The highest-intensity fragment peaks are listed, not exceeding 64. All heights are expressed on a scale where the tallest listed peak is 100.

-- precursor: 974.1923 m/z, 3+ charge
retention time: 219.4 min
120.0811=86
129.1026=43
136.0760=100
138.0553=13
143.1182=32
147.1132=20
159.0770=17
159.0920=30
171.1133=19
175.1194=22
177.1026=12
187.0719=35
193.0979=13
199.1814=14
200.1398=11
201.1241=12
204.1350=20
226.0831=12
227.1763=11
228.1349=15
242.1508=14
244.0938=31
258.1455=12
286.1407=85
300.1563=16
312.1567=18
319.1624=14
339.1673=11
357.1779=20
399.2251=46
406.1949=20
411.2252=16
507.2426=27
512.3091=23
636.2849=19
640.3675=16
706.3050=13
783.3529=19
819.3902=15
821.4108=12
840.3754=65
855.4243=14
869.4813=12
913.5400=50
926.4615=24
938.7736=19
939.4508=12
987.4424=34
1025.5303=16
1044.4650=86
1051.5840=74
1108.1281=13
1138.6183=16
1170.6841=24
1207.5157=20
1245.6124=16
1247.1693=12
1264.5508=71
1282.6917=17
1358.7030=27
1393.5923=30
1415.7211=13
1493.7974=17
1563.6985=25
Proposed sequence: ENIADYIPVDVVVNQLLVAGWHAASAR, strong, 90%
Calculated mass: 2919.5243 Da | Precursor mass error: +10.5 ppm | Intensity explained: 31% | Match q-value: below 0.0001 | Protein: Fatty acyl-CoA reductase (A0A8R2AKD1) | Location: 274-300 | Species: Bombyx mori | Observed mass: 2919.555 Da | Order taken from the database: E1-N2, D5-Y6, P8-V13, N14-L16, G20-A26
Fragment ions:
  136.08 Y immonium
  159.09 W immonium
  175.12 y1
  226.08 b2-H2O
  228.13 internal VAG
  244.09 b2
  300.16 internal IAD
  312.16 internal PVD
  339.17 b3-H2O
  357.18 b3
  411.23 internal PVDV
  706.31 b6
  819.39 b7
  855.42 y8
  926.46 y9
  1025.53 y10
  1051.58 y20 2+
  1108.13 y21 2+
  1138.62 y11
  1247.17 y23 2+
  1282.69 y24 2+
  1493.80 y14

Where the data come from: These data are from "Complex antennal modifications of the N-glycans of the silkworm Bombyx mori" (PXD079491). The sample under study is from Bombyx mori. Sample details: extract: HILIC glycopeptide enrichment, trypsin in-solution digest. Proteins were cut into peptides with trypsin. MS/MS on Q Exactive HF, fragmentation by HCD.